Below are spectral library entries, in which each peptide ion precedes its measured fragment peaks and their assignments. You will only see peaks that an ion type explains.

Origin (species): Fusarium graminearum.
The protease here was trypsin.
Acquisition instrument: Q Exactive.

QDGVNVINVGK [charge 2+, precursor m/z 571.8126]
* 84.045	419 [immonium Q-NH3]
* 84.082	262 [immonium K-NH3]
* 86.097	655 [immonium L/I]
* 88.040	67 [immonium D]
* 101.072	364 [a1]
* 129.103	748 [y1-H2O]
* 130.087	194 [y1-NH3]
* 147.113	312 [y1]
* 157.098	85 [internal-GV]
* 186.124	539 [y2-H2O]
* 204.135	1000 [y2]
* 214.119	422 [internal-VN]
* 216.098	133 [a2]
* 226.083	169 [b2-H2O]
* 227.067	297 [b2-NH3]
* 228.135	161 [internal-IN]
* 244.093	267 [b2]
* 271.141	107 [internal-GVN]
* 283.105	129 [b3-H2O]
* 284.089	125 [b3-NH3]
* 301.114	193 [b3]
* 303.203	518 [y3]
* 327.204	220 [internal-NVI]
* 370.209	76 [internal-GVNV]
* 382.173	121 [b4-H2O]
* 383.157	198 [b4-NH3]
* 400.220	150 [y4-NH3]
* 417.247	700 [y4]
* 441.248	162 [internal-NVIN]
* 496.215	163 [b5-H2O]
* 497.202	191 [b5-NH3]
* 530.331	592 [y5]
* 562.807	469 [precursor-H2O(2+)]
* 595.284	328 [b6-H2O]
* 596.274	344 [b6-NH3]
* 629.400	331 [y6]
* 708.369	157 [b7-H2O]
* 743.442	662 [y7]
* 822.409	308 [b8-H2O]
* 899.535	167 [y9]
* 921.479	92 [b9-H2O]
Certainty: very strong, 99%